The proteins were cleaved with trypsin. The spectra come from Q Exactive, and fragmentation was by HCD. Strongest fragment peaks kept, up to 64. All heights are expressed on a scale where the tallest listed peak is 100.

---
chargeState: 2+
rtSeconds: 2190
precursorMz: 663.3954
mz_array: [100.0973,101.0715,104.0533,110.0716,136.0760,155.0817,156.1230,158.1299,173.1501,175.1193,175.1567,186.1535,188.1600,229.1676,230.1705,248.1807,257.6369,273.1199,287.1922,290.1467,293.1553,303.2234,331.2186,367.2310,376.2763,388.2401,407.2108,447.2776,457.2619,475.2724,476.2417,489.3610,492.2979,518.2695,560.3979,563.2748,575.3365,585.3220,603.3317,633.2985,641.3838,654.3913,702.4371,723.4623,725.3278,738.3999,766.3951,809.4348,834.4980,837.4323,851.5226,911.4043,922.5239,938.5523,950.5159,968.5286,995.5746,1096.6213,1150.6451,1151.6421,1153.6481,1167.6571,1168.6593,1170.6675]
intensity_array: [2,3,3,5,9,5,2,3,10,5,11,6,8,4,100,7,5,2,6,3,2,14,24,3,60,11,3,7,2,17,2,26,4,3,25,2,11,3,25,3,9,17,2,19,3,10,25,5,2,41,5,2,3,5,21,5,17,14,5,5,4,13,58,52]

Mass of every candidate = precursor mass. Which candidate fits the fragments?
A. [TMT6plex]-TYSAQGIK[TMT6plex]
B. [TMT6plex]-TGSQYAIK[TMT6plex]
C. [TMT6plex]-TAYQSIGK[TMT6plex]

The answer is B, [TMT6plex]-TGSQYAIK[TMT6plex]. Count of matched b and y ions: 6 for A, 14 for B and 4 for C.

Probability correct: 99%
Matched peaks: intact tag 230.1705 | y1 376.2763 | b6 837.4323 | y2 489.3610 | b4 603.3317 | y3 560.3979 | b5 766.3951 | b1 331.2186 | b7 950.5159 | y4 723.4623 | prec-H2O++ 654.3913 | y7 995.5746 | b3 475.2724 | a1 303.2234 | b2 388.2401 | a4 575.3365 | a5 738.3999 | immonium Y 136.0760 | a3 447.2776 | y6 938.5523 | y5 851.5226 | a6 809.4348 | immonium Q 101.0715 | a7 922.5239 | b4-H2O 585.3220 | y5-NH3 834.4980 | b3-H2O 457.2619 | int(GSQ) 273.1199